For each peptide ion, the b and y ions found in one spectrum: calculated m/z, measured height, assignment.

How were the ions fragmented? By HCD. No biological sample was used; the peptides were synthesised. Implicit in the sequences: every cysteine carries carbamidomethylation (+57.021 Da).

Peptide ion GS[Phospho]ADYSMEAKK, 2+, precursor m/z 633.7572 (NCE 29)
147.113 : 3101 y(1)
275.208 : 1400 y(2)
346.245 : 2400 y(3)
428.715 : 500 y(7)++
475.287 : 1899 y(4)
486.229 : 1000 y(8)++
521.747 : 2100 y(9)++
606.328 : 2900 y(5)
693.360 : 10000 y(6)
856.423 : 8901 y(7)
971.450 : 8799 y(8)

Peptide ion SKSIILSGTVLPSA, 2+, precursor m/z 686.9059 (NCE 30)
177.087 : 600 y(2)
216.134 : 200 b(2)
274.140 : 10000 y(3)
387.224 : 800 y(4)
416.250 : 200 b(4)
529.334 : 500 b(5)
642.419 : 600 b(6)
729.451 : 200 b(7)
786.472 : 300 b(8)
887.520 : 400 b(9)
986.588 : 1300 b(10)
1099.672 : 2300 b(11)

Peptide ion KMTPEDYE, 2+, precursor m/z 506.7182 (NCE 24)
148.060 : 10000 y(1)
260.143 : 1000 b(2)
311.124 : 2300 y(2)
351.660 : 300 b(6)++
361.190 : 4500 b(3)
426.151 : 300 y(3)
433.192 : 200 b(7)++
587.286 : 1100 b(5)
652.246 : 4700 y(5)
702.313 : 7500 b(6)
753.294 : 700 y(6)
865.376 : 5298 b(7)

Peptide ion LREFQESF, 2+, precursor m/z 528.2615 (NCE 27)
166.086 : 8999 y(1)
253.118 : 6099 y(2)
270.192 : 600 b(2)
337.685 : 1300 b(5)++
382.161 : 400 y(3)
399.235 : 400 b(3)
402.206 : 1300 b(6)++
445.722 : 1400 b(7)++
546.303 : 1899 b(4)
674.362 : 5298 b(5)
803.405 : 10000 b(6)
890.437 : 6401 b(7)

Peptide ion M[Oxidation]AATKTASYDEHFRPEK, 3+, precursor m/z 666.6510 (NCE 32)
147.113 : 4500 y(1)
187.108 : 875 y(3)++
219.080 : 8623 b(2)
290.117 : 3374 b(3)
373.208 : 3374 y(3)
391.165 : 1250 b(4)
407.222 : 7002 y(6)++
471.743 : 3750 y(7)++
529.309 : 2125 y(4)
610.788 : 875 y(9)++
654.304 : 1375 y(10)++
676.378 : 8750 y(5)
689.823 : 3501 y(11)++
691.344 : 1000 b(7)
740.347 : 10000 y(12)++
778.376 : 1500 b(8)
804.394 : 5376 y(13)++
813.437 : 4250 y(6)
854.918 : 5752 y(14)++
890.437 : 6626 y(15)++
925.955 : 1375 y(16)++
942.479 : 2375 y(7)
1056.467 : 1375 b(10)
1057.506 : 3000 y(8)
1307.601 : 2375 y(10)
1378.639 : 875 y(11)
1479.686 : 1250 y(12)

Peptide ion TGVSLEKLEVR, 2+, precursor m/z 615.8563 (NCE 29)
159.076 : 2000 b(2)
175.119 : 1600 y(1)
258.145 : 2400 b(3)
274.187 : 7002 y(2)
345.177 : 1500 b(4)
387.229 : 200 y(6)++
403.230 : 1700 y(3)
443.771 : 800 y(7)++
458.261 : 800 b(5)
487.287 : 10000 y(8)++
516.314 : 3101 y(4)
536.822 : 4399 y(9)++
565.332 : 3899 y(10)++
587.304 : 800 b(6)
644.409 : 5000 y(5)
715.398 : 400 b(7)
773.452 : 7002 y(6)
828.483 : 800 b(8)
886.536 : 3799 y(7)
957.525 : 3201 b(9)
973.568 : 8198 y(8)
1056.594 : 700 b(10)
1072.636 : 500 y(9)
1129.658 : 100 y(10)